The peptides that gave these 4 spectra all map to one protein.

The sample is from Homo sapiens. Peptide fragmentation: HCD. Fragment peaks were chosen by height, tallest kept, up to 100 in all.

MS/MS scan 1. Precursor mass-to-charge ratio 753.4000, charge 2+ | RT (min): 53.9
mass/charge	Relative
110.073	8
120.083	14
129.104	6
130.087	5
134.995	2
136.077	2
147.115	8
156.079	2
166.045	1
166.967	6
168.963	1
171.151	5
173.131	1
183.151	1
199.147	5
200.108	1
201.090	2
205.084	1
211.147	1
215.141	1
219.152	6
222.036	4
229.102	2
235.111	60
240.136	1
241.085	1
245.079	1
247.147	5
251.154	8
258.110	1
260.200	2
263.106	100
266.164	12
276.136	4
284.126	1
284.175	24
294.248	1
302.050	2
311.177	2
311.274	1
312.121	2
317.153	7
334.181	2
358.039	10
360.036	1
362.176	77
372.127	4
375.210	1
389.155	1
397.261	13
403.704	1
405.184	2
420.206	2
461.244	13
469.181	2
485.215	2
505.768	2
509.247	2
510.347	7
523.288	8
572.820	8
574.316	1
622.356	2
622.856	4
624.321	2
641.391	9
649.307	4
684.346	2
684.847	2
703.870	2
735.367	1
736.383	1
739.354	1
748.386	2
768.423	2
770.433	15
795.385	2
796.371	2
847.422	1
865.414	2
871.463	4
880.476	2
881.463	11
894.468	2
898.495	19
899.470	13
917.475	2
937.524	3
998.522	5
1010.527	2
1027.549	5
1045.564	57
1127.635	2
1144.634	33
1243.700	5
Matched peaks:
263.11,b2
362.18,b3
235.11,a2
1045.56,y8
1144.63,y9
284.18,y2
898.50,y7
770.43,y6
120.08,imm(F)
397.26,y3
461.24,b4
266.16,y2-H2O
881.46,y7-NH3
641.39,y5
572.82,y9^2
523.29,y8^2
251.15,internal LH
110.07,imm(H)
147.12,y1
510.35,y4
129.10,y1-H2O
219.15,internal FV-CO
199.15,internal VV
1027.55,y8-H2O
171.15,internal VV-CO
247.15,internal FV
130.09,y1-NH3
1243.70,y10
276.14,internal FQ
880.48,y7-H2O
865.41,b7
405.18,internal FQE
622.36,y10^2
334.18,a3
389.16,internal QEM
736.38,b6
258.11,internal QE
375.21,internal VFQ
Potential peptides:
  DFVVFQEMLLHK (firm)

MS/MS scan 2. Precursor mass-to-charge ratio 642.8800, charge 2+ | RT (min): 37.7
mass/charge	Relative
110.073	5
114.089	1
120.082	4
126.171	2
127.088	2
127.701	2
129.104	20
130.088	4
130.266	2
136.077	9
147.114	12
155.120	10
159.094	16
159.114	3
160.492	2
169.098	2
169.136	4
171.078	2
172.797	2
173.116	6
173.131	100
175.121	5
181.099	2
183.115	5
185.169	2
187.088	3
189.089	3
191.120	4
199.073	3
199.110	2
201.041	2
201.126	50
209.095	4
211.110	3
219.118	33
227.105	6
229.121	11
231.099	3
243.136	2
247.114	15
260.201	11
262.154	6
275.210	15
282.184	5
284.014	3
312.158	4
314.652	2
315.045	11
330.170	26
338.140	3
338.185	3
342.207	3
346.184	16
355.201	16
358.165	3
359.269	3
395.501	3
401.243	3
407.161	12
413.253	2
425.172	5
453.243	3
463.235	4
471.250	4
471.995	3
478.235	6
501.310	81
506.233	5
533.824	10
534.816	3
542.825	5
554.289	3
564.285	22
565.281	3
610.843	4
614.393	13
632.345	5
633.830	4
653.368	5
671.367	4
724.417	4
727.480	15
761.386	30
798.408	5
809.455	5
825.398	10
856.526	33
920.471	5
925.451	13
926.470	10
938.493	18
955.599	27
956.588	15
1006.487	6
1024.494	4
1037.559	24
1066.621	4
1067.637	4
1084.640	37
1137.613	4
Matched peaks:
173.13,a2
501.31,y4
201.13,b2
1084.64,y9
856.53,y7
955.60,y8
330.17,b3
129.10,y1-H2O
355.20,internal PEK
727.48,y6
275.21,y2
614.39,y5
147.11,y1
229.12,internal VQ[+0.9840]
533.82,y9-H2O^2
227.11,internal PE
542.83,y9^2
183.12,b2-H2O
653.37,b6-H2O
471.25,internal Q[+0.9840]VEL
130.09,y1-NH3
209.10,internal PE-H2O
312.16,b3-H2O
1066.62,y9-H2O
671.37,b6
358.17,internal Q[+0.9840]VE
342.21,internal VEL
243.14,internal EL
199.11,internal PE-CO
Potential peptides:
  TVQ[+0.9840]VELIPEKK (firm)

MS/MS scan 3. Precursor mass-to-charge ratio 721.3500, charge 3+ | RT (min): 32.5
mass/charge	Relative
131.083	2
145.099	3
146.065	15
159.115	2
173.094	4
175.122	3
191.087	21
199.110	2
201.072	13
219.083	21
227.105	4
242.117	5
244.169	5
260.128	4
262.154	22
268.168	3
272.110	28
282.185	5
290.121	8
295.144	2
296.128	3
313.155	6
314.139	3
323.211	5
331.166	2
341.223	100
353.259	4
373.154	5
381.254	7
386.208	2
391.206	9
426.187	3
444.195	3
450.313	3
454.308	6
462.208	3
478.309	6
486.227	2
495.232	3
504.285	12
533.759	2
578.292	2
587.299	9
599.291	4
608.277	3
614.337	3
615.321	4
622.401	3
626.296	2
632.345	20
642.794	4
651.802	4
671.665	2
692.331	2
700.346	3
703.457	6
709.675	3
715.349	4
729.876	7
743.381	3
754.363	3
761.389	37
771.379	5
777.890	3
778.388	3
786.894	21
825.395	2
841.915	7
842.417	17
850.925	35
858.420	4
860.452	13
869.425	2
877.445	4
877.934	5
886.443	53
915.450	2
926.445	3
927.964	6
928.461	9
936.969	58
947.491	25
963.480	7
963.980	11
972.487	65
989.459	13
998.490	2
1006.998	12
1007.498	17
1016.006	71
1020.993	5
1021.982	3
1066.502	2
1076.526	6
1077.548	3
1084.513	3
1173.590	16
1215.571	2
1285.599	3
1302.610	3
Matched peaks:
1016.01,y18^2
972.49,y17^2
936.97,y16^2
886.44,y15^2
761.39,y6
850.93,y14^2
272.11,b3-H2O
947.49,y8
262.15,y2
219.08,b2
786.89,y13^2
191.09,a2
632.35,y5
1007.50,y18-NH3^2
842.42,y14-NH3^2
1173.59,y10
201.07,b2-H2O
989.46,b9
860.45,y7
1007.00,y18-H2O^2
504.29,y4
963.98,y17-NH3^2
587.30,y10^2
928.46,y16-NH3^2
290.12,b3
841.92,y14-H2O^2
729.88,y12^2
963.48,y17-H2O^2
927.96,y16-H2O^2
1076.53,y9
877.93,y15-NH3^2
242.12,internal SAT-H2O
260.13,internal SAT
615.32,y5-NH3
227.11,internal EP
173.09,internal AT
877.45,y15-H2O^2
642.79,b12-H2O^2
651.80,b12^2
715.35,p-H2O^3
778.39,y13-NH3^2
444.20,b5-H2O
175.12,y1
614.34,y5-H2O
495.23,b9^2
1285.60,y11-NH3
608.28,b11^2
145.10,internal AT-CO
743.38,y6-H2O
462.21,b5
296.13,internal PES-H2O
777.89,y13-H2O^2
314.14,internal PES
692.33,b13-H2O^2
331.17,internal SATA
486.23,b9-H2O^2
578.29,y10-H2O^2
199.11,internal EP-CO
Potential peptides:
  MSATAQNREPESVEQLESR (firm)

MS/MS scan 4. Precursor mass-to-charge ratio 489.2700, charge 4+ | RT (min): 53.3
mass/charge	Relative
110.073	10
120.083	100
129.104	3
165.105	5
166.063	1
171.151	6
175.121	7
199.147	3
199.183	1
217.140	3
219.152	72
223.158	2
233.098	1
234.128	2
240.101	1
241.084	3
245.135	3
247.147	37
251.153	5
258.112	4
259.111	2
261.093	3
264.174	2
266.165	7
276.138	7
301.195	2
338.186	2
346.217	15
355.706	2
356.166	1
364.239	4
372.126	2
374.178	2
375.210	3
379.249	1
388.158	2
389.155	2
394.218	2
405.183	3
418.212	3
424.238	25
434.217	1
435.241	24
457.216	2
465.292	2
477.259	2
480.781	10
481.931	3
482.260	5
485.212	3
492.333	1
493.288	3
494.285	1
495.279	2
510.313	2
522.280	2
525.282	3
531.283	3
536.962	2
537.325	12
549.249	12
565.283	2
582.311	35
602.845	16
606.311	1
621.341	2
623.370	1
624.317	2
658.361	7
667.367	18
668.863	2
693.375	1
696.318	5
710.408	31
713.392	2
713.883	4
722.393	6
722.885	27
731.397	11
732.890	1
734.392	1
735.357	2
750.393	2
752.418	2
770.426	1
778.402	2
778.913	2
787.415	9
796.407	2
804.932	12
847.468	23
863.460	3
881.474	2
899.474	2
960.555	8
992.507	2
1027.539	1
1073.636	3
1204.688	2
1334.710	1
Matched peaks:
120.08,imm(F)
219.15,a2
247.15,b2
582.31,y4
710.41,y5
722.89,y11-NH3^2
424.24,y6^2
435.24,y3
847.47,y6
667.37,y10^2
602.85,y9^2
346.22,b3
537.33,y8^2
804.93,y12^2
731.40,y11^2
110.07,imm(H)
480.78,y7^2
960.56,y7
266.17,internal HK
276.14,internal FQ
175.12,y1
658.36,y10-H2O^2
722.39,y11-H2O^2
171.15,internal VV-CO
251.15,internal LH
364.24,internal LLH
258.11,internal QE
493.29,b4
405.18,internal FQE
1073.64,y8
217.14,internal ML-CO
261.09,internal EM
245.14,internal ML
199.15,internal VV
375.21,internal VFQ
418.21,y3-NH3
465.29,a4
389.16,internal QEM
374.18,internal EML
750.39,b6
338.19,y2
881.47,b14-H2O^2
536.96,y12^3
355.71,y5^2
1204.69,y9
223.16,internal LH-CO
495.28,internal MLLH
565.28,y4-NH3
492.33,internal LLHK
379.25,internal LHK
233.10,internal EM-CO
240.10,internal QE-H2O
356.17,internal EML-H2O
693.38,y5-NH3
Potential peptides:
  FVVFQEMLLHKFPYR (firm)

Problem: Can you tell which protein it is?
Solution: Sorting nexin-8 (SNX8, Q9Y5X2).

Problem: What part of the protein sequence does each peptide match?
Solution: TVQVELIPEKK (76-86), DFVVFQEMLLHK (112-123), FVVFQEMLLHKFPYR (113-127), MSATAQNREPESVEQLESR (357-375).

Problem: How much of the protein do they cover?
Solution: The covered part amounts to 46 of 465 residues (10%).